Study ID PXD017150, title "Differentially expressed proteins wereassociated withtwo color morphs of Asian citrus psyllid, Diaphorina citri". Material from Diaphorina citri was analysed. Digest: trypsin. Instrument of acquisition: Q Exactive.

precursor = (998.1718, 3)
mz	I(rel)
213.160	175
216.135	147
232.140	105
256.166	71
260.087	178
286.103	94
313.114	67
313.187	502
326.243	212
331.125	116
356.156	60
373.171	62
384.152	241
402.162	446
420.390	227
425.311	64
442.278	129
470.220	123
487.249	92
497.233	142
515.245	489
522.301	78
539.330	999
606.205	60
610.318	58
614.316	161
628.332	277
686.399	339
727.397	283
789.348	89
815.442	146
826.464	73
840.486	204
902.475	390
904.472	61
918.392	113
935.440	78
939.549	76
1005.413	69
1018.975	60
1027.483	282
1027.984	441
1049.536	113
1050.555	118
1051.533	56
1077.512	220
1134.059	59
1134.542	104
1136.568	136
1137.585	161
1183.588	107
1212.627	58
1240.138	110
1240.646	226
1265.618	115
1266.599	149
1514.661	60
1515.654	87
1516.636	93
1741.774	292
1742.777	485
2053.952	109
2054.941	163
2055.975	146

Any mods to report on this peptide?
Yes, specifically methylthio (MMTS) blocking on C16.

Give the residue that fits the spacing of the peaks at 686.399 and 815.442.
The match is glutamate (E): gap 129.043, residue mass 129.043.

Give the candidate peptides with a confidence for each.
{"SGDAAIIVLVPSKPMC[Methylthio]VESFSEFPPLGR": "99%"}

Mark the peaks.
232.140: y2+ | 442.278: y4+ | 539.330: y5+ | 686.399: y6+ | 815.442: y7+ | 902.475: y8+ | 1049.536: y9+ | 1136.568: y10+ | 1265.618: y11+ | 1741.774: y15+ | 935.440: y16++ | 2053.952: y18+ | 1027.483: y18++ | 260.087: b3+ | 331.125: b4+ | 402.162: b5+ | 515.245: b6+ | 628.332: b7+ | 727.397: b8+ | 840.486: b9+ | 939.549: b10+ | 522.301: y5-NH3+ | 1018.975: y18-NH3++ | 313.114: b4-H2O+ | 384.152: b5-H2O+ | 497.233: b6-H2O+ | 610.318: b7-H2O+ | 487.249: a6+ | 213.160: IV internal | 216.135: SK internal | 256.166: AAI internal | 313.187: PSK internal | 326.243: IIV internal | 425.311: IVLV internal | 606.205: PMC[Methylthio]VE internal | 1027.984: y18++ isotope | 1742.777: y15+ isotope | 2054.941: y18+ isotope

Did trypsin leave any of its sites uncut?
None were missed.